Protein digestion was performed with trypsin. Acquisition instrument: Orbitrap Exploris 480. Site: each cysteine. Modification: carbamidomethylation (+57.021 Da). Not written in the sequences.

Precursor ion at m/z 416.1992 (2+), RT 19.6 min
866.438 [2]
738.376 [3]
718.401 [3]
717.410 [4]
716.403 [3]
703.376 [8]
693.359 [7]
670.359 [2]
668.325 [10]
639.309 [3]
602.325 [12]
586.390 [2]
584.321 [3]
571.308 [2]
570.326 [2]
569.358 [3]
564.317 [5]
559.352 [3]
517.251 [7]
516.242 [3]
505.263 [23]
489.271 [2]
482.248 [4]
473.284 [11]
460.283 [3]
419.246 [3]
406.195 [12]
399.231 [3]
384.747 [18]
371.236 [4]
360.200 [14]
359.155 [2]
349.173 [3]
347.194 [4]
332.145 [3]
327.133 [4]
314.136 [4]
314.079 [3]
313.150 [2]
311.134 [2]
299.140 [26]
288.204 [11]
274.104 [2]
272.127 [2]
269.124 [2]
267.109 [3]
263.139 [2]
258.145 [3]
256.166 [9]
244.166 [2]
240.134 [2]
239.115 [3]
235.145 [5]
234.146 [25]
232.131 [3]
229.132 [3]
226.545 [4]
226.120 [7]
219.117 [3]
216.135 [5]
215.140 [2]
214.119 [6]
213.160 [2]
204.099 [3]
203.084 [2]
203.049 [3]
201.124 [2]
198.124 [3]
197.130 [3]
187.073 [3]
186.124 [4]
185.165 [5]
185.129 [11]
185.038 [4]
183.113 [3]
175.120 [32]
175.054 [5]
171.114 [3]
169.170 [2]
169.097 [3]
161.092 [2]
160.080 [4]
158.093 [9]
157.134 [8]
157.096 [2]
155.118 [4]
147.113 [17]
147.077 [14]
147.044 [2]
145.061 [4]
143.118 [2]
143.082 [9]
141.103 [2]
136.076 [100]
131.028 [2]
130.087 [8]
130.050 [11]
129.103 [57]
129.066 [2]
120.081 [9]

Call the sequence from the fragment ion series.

The neutral mass of the precursor (m/z 416.1992, 2+) is 830.384 Da.

y ions read from the C-terminal end; the starting point is water plus a proton (19.018):
y1 147.113: +128.095 = K
y2 234.146: +87.033 = S
y3 349.173: +115.027 = D
y4 406.195: +57.022 = G
y5 505.263: +99.068 = V
y6 668.325: +163.062 = Y
Last y -> MH+ (whole peptide): 163.07 = Y

We match the spectrum to YYVGDSK, calculated mass 830.381 Da.

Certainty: confident
Matched peaks: 147.113 (y1) | 234.146 (y2) | 349.173 (y3) | 406.195 (y4) | 505.263 (y5) | 668.325 (y6) | 327.133 (b2) | 129.103 (y1-H2O) | 130.087 (y1-NH3) | 216.135 (y2-H2O) | 332.145 (y3-NH3) | 299.140 (a2) | 272.127 (internal VGD) | 359.155 (internal VGDS) | 136.076 (imm. Y)